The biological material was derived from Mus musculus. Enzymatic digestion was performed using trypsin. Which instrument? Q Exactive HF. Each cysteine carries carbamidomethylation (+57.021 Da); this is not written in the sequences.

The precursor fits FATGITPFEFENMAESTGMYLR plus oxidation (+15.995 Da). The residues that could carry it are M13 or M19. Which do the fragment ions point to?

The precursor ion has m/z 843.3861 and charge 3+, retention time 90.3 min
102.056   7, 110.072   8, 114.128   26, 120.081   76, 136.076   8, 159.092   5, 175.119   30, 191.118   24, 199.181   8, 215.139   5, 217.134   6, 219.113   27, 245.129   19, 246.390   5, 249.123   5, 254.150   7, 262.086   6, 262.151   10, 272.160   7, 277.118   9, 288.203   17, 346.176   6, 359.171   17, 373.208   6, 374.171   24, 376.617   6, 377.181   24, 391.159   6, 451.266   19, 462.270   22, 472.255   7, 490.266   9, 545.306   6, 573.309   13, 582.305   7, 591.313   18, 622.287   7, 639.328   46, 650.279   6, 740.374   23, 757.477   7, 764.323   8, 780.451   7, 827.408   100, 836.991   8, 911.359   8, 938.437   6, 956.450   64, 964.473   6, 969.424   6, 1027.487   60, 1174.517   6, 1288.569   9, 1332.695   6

The modified site is M13, giving FATGITPFEFENM[+15.9949]AESTGMYLR. y7 at 827.408, y8 at 956.450 and y9 at 1027.487 can be matched with the modification on M13, but not with it on M19.

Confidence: firm
Annotated peaks: 175.119 y1 | 288.203 y2 | 451.266 y3 | 582.305 y4 | 639.328 y5 | 740.374 y6 | 827.408 y7 | 956.450 y8 | 1027.487 y9 | 1174.517 y10 | 1288.569 y11 | 969.424 y16^2 | 219.113 b2 | 377.181 b4 | 490.266 b5 | 591.313 b6 | 964.473 b9 | 938.437 y8-H2O | 359.171 b4-H2O | 472.255 b5-H2O | 191.118 a2 | 462.270 a5 | 215.139 IT internal | 217.134 PF-CO internal | 245.129 PF internal | 249.123 FE-CO internal | 254.150 TGI-H2O internal | 262.086 NM[+15.9949] internal | 272.160 TGI internal | 277.118 FE internal | 346.176 TPF internal | 373.208 TGIT internal | 374.171 PFE internal | 391.159 FEN internal | 650.279 PFEFE internal | 764.323 PFEFEN internal | 102.056 imm. E | 120.081 imm. F | 136.076 imm. Y